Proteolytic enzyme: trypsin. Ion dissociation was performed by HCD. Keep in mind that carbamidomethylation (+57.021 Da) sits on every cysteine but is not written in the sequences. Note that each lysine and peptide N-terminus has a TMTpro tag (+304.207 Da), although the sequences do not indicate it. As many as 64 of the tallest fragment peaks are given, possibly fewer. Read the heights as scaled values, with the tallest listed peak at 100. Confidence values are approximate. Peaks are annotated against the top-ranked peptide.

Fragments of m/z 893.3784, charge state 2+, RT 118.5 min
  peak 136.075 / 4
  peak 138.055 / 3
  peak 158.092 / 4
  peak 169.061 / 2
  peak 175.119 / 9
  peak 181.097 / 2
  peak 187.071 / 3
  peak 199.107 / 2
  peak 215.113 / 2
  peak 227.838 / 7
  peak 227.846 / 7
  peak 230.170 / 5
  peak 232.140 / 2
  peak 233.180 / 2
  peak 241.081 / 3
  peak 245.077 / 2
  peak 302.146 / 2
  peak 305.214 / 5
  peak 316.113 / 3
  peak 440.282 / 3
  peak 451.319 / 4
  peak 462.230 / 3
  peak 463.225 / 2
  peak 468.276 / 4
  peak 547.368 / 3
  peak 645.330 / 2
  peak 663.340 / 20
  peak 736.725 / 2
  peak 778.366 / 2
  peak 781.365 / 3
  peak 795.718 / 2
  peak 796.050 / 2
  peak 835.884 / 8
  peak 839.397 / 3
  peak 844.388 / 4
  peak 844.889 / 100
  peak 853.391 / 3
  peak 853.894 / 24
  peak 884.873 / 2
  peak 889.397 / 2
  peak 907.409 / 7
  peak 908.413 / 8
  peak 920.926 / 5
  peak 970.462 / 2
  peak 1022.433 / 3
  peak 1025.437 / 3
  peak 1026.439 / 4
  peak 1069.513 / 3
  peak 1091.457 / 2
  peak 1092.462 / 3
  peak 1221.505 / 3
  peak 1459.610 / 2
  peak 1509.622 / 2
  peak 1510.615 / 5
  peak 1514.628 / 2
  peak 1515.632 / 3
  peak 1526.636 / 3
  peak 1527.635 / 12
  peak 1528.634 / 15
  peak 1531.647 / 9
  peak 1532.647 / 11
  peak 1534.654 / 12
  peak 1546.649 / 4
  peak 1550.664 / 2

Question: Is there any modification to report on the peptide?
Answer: Yes, namely phosphorylation on S3.

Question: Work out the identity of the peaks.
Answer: 136.075 [Imm-Y], 158.092 [y1-NH3], 175.119 [y1], 215.113 [y2-NH3], 232.140 [y2], 302.146 [y3-NH3], 305.214 [intact tag], 440.282 [a1], 463.225 [y5], 468.276 [b1], 645.330 [y7-H2O], 663.340 [y7], 778.366 [y8], 781.365 [b4-H3PO4], 844.388 [precursor-H3PO4++], 889.397 [y9-H2O], 907.409 [y9], 1022.433 [y10], 1025.437 [b6-H3PO4], 1091.457 [y11-H3PO4]

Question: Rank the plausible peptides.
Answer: YES[+79.9663]DEDSLGSSGR
Reliability: 99%
Could also be: -

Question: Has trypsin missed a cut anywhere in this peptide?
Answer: Missed cleavages: none.